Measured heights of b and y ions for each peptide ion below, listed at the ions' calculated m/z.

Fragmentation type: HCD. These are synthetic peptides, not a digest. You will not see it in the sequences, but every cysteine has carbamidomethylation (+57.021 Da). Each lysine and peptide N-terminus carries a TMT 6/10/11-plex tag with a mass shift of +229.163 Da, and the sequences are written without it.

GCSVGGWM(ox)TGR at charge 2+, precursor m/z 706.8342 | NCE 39
175.119:6001 = y1
232.140:3999 = y2
287.192:2600 = b1
333.188:2500 = y3
447.222:2900 = b2
534.254:4099 = b3
633.323:5400 = b4
690.344:3501 = b5
747.366:10000 = b6
780.346:400 = y7
933.445:4299 = b7
1080.480:600 = b8

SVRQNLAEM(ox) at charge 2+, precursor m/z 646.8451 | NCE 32
166.053:1600 = y1
295.096:400 = y2
317.202:400 = b1
350.719:300 = b4++
366.133:300 = y3
407.740:800 = b5++
416.271:400 = b2
464.282:1400 = b6++
499.801:2900 = b7++
564.322:10000 = b8++
700.430:100 = b4
814.473:300 = b5
877.420:100 = y7
927.557:500 = b6
976.488:200 = y8
998.594:900 = b7
1127.637:700 = b8

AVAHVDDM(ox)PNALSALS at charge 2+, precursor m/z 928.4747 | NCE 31
219.134:100 = y2
301.207:300 = b1
400.276:400 = b2
471.313:500 = b3
542.768:2600 = b8++
591.295:200 = b9++
608.372:800 = b4
648.316:5000 = b10++
683.835:10000 = b11++
707.440:800 = b5
740.377:4199 = b12++
772.420:300 = y8
783.893:1700 = b13++
819.411:1000 = b14++
822.467:500 = b6
875.953:300 = b15++
937.494:1100 = b7
1084.529:1300 = b8

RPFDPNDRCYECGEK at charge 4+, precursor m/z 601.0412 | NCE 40
193.639:300 = b1++
315.700:400 = b3++
373.213:10000 = b4++
376.276:2200 = y1
386.271:600 = b1
409.886:200 = b8+++
478.761:300 = b6++
505.318:700 = y2
536.275:1100 = b7++
560.598:200 = b11+++
562.340:1899 = y3
630.393:300 = b3
665.808:700 = y8++
675.963:100 = b14+++
722.370:1500 = y4
745.419:1700 = b4
780.343:300 = y10++
828.869:3401 = y11++
840.393:200 = b11++
851.413:500 = y5
1013.441:100 = b14++
1014.476:300 = y6
1071.542:100 = b7
1174.507:200 = y7

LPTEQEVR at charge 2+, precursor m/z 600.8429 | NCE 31
175.119:1000 = y1
274.187:3000 = y2
343.254:4500 = b1
429.719:200 = y7++
531.289:1100 = y4
541.355:200 = b3
660.331:100 = y5
670.397:1500 = b4
761.379:200 = y6
798.456:900 = b5
858.432:10000 = y7
927.498:4500 = b6
1026.567:1100 = b7

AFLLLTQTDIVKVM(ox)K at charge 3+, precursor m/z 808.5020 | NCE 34
301.207:7310 = b1
376.276:5640 = y1
448.276:6924 = b2
490.322:2435 = y4++
523.311:2051 = y2
539.857:1154 = y5++
561.360:9102 = b3
596.399:9229 = y6++
622.380:2693 = y3
653.912:641 = y7++
674.444:10000 = b4
704.436:1410 = y8++
768.465:2051 = y9++
818.989:3845 = y10++
875.531:2949 = y11++
888.576:2820 = b6
901.563:6025 = b12++
932.073:2435 = y12++
951.097:3076 = b13++
979.637:1794 = y4
988.615:1282 = y13++
1016.634:897 = b7
1024.615:897 = b14++
1062.149:1025 = y14++
1078.706:897 = y5
1117.682:641 = b8
1232.709:3076 = b9

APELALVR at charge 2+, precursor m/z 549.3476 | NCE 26
175.119:8901 = y1
301.207:8198 = b1
399.248:600 = y7++
527.303:3201 = b3
571.393:2800 = y5
640.387:500 = b4
711.424:3501 = b5
797.488:10000 = y7
824.508:3999 = b6
923.576:5898 = b7

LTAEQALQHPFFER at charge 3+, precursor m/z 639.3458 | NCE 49
175.119:6401 = y1
226.119:600 = y3++
304.162:500 = y2
343.254:4600 = b1
444.302:5298 = b2
451.230:1300 = y3
515.339:8101 = b3
598.298:1300 = y4
644.382:10000 = b4
695.351:5498 = y5
772.440:6001 = b5
832.410:800 = y6
843.477:3000 = b6
956.561:300 = b7
960.469:300 = y7

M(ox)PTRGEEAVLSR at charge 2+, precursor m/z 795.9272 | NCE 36
175.119:10000 = y1
262.151:1200 = y2
375.235:800 = y3
377.206:900 = b1
474.303:400 = y4
508.778:2500 = y9++
545.341:4600 = y5
607.828:4800 = y11++
608.813:700 = b9++
665.355:400 = b10++
674.383:2900 = y6
708.871:500 = b11++
788.429:2400 = b5
803.426:700 = y7
860.447:3799 = y8
917.471:400 = b6
1046.514:700 = b7
1214.649:1400 = y11
1216.619:400 = b9